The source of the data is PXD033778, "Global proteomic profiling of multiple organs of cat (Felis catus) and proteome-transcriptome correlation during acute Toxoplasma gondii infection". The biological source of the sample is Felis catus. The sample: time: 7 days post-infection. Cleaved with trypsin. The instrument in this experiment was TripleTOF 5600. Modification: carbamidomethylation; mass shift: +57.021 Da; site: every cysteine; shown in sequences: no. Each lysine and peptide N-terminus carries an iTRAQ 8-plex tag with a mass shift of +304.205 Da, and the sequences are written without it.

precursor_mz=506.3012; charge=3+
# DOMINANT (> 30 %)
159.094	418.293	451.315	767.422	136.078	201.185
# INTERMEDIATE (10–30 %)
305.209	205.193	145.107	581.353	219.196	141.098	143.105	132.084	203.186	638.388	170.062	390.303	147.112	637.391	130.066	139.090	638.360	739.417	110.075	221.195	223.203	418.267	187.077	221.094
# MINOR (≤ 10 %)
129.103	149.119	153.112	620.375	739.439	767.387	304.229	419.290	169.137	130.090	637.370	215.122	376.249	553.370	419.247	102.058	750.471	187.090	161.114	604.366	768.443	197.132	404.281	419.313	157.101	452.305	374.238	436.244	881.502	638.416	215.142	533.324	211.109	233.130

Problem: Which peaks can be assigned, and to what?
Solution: 451.32 y1, 637.39 y2, 750.47 y3, 418.29 b1, 581.35 b2, 638.39 b3, 767.42 b4, 620.38 b3-H2O, 390.30 a1, 553.37 a2, 136.08 Y immonium, 159.09 W immonium, 305.21 intact tag

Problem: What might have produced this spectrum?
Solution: IYGELWK [near certain, 99%]

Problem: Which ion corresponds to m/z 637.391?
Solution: m/z 637.391 is identified as y2, representing the last 2 residues (WK), charge 1+.